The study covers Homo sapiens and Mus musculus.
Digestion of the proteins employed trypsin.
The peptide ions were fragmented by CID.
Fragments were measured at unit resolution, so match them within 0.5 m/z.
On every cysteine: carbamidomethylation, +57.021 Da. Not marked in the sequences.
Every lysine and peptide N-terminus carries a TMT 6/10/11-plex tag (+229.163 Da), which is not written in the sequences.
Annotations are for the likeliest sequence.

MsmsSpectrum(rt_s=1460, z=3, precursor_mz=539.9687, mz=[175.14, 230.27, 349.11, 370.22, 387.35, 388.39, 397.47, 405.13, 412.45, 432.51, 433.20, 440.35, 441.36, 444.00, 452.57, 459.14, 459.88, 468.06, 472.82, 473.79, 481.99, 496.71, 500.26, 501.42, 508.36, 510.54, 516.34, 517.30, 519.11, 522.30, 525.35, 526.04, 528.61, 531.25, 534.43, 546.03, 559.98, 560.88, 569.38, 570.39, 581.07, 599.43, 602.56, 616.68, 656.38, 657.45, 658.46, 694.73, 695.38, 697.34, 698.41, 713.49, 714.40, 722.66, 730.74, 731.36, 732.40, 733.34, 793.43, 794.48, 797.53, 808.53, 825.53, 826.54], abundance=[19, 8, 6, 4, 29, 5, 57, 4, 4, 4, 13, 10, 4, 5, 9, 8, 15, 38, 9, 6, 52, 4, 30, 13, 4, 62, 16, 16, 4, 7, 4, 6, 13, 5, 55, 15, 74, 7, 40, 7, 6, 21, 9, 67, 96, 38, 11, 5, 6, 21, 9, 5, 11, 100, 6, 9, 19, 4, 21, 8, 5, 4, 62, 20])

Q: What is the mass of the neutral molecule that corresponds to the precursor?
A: By the relation M = (m/z − 1.00728) × 3, M is 1616.884 Da.

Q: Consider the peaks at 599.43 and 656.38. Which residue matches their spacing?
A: The peaks are 56.95 apart, matching glycine (G) with residue mass 57.02.

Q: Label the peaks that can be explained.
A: y1 +R = 175.14 | y3 +PD = 387.35 | y4 +I = 500.26 | y5 +V = 599.43 | y6 +G = 656.38 | y7 +H = 793.43 | y7^2+ = 397.47 | y9^2+ +QQ = 525.35 | b2 +PL = 440.35 | b3 +E = 569.38 | b4 +Q = 697.34 | b5 +Q = 825.53 | b6^2+ +H = 481.99 | b7^2+ +G = 510.54 | b8^2+ +V = 559.98 | b9^2+ +I = 616.68 | b11^2+ +PD = 722.66 | y3-NH3 = 370.22 | y9-H2O^2+ = 516.34 | b5-NH3 = 808.53 | b6-H2O^2+ = 472.82 | a5 = 797.53 | y3 iso1 = 388.39 | b2 iso1 = 441.36 | y4 iso1 = 501.42 | b3 iso1 = 570.39 | y6 iso1 = 657.45 | b4 iso1 = 698.41 | y7 iso1 = 794.48 | b5 iso1 = 826.54

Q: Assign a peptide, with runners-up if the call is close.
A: PLEQQHGVIPDR
ID confidence: high
Alternative assignments: none